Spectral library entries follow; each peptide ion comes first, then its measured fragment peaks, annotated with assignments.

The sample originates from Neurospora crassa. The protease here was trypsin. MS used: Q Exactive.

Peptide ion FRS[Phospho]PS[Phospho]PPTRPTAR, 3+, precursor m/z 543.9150
101.072 5
102.056 4
110.072 45
112.051 25
112.088 18 imm R-NH3
115.087 17
119.049 4
120.081 27 imm F
127.087 4
129.103 24
130.087 4
136.062 74
136.076 31
139.087 11
141.103 6
147.113 7
152.057 50
155.082 5
157.097 7
157.110 4 y1-H2O
158.093 16 y1-NH3
159.076 4
167.082 18
169.097 7
171.113 6
172.072 6
175.119 71 y1
185.092 4
198.087 3
199.108 6
208.109 4
226.119 5
227.115 4
229.129 4 y2-NH3
238.120 6
242.111 3
244.144 4
245.130 5
246.157 26 y2
255.146 3
278.117 4
287.150 25 b2-NH3
295.140 6
302.705 25
304.177 14 b2
304.670 17
305.168 4
312.050 5
353.656 4
364.197 4
373.197 29 b3-H3PO4
391.219 6 y7-NH3^2+
398.214 4
399.732 13 y7^2+
413.227 19
426.248 4 y4-H2O
438.907 18
439.746 20 y8-NH3^2+
444.258 23 y4
444.908 6
448.259 99 y8^2+
456.256 5 internal TRPT
469.930 4
470.253 4 b4-H3PO4
471.175 6 b3
472.595 5
472.924 12
478.524 5
478.598 100
482.773 6 y9-H3PO4^2+
484.601 82
490.605 3
494.273 10
494.763 22
496.768 26
503.761 4
504.258 4
511.259 15 parent-H3PO4^3+
517.263 6
531.298 47 y10-H3PO4^2+
539.270 19
540.294 12
541.282 4
557.292 13
565.806 24
574.818 4
579.788 6
582.337 4
583.336 4 y5-NH3
584.386 7
597.298 5
625.313 4
637.252 16 b5-H3PO4
684.374 4 y6-NH3
694.351 11
726.378 5
781.432 15 y7-NH3
805.393 4
823.414 16
1155.494 4
Reliability: 0.99

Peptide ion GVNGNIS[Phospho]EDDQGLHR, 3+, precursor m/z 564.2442
100.076 13
101.071 8 imm Q
110.072 15 imm H
112.051 15
112.087 13 imm R-NH3
115.087 4
116.071 4
120.082 15
127.087 20
129.103 100 a2
130.086 9
131.082 5
136.062 27
136.076 12
141.066 5
145.061 4
145.097 15
147.113 9
152.057 22
153.102 5
154.027 9
155.082 17
157.097 13 b2
157.133 5
158.093 5 y1-NH3
159.077 12
159.113 29
167.082 14
169.134 19
171.077 4
172.072 13
173.092 16
175.119 53 y1
181.097 15
185.093 4
187.109 4
195.076 9
197.128 11
198.087 5
208.322 20
209.093 5
226.119 5
238.119 8
240.135 5
242.088 4
242.114 55
255.148 3
264.134 3
272.172 11
278.150 14
283.141 4
286.115 3 internal NGN
297.165 10 y5-NH3^2+
299.134 4
302.722 8
309.156 9
312.177 10 y2
327.202 15
336.177 9
336.678 13
337.182 16
340.090 9
355.197 3
356.197 5
369.223 9
370.173 8
374.211 5
399.198 4 internal NGNI
401.211 4
413.227 4
416.227 12
435.243 4
441.728 5
482.284 13 y4
514.267 4
514.777 5
515.269 4
572.303 4
574.297 4
575.290 4
576.293 20
593.318 5 y5-NH3
608.349 5
610.350 19 y5
650.359 4
655.338 4
671.349 28
672.352 53
673.354 70
707.420 13
723.356 4
725.372 11 y6
747.414 19
786.434 3
840.397 5 y7
882.453 3
883.464 4
899.482 4
1038.457 9 y9-H3PO4
1066.463 4
Reliability: 0.99

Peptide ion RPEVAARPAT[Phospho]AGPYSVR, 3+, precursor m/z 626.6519
101.072 9
110.072 14
112.051 5
112.088 12 imm R-NH3
115.087 7
120.081 38
122.072 66
124.087 10
129.103 56
130.087 9
136.064 3
136.076 16 imm Y
140.082 2
141.103 7
142.086 8
143.118 5
147.113 14
152.057 5
155.082 5
157.109 12 y1-H2O
158.093 8 y1-NH3
159.113 8
169.097 14
171.113 4
173.130 7
175.119 40 y1
183.113 2
184.074 6
187.108 57
196.146 6
197.129 7
199.108 3
201.124 11
214.155 6
215.103 13
218.151 8
220.048 24
232.141 7
234.145 6
240.135 13
244.142 3
244.167 5
254.161 6 b2
284.161 3
286.141 7
289.189 5
302.685 7
302.728 5
311.172 3 y5^2+
313.162 6
334.177 3
344.195 3 y3-NH3
383.206 3 b3
390.727 13 b7^2+
405.215 3
449.239 3
460.776 3
499.242 6
516.293 17 b10-H3PO4^2+
553.315 5 b5
561.306 6
565.302 3
567.319 3
574.309 8
577.818 5
580.322 11 b12-H3PO4^2+
584.336 5
587.989 14
588.318 30
593.993 100 parent-H3PO4^3+
599.997 26
601.321 2
621.338 5 y5
646.309 10
676.329 6
678.359 10 y6
699.394 7 y14-H3PO4^2+
710.383 2 b14-H3PO4^2+
733.397 5
744.293 5
744.890 5
749.397 14 y7
753.898 5 b15-H3PO4^2+
762.890 4
763.419 10 b7-NH3
763.911 5 y15-H3PO4^2+
765.385 6
788.405 5
789.417 9
793.384 7
799.427 3
803.425 2 b16-H3PO4^2+
812.435 13 y16-H3PO4^2+
828.467 4
852.452 2
861.462 5
893.443 5
899.502 8
921.439 7
1000.524 10 y10-H3PO4
Reliability: 0.99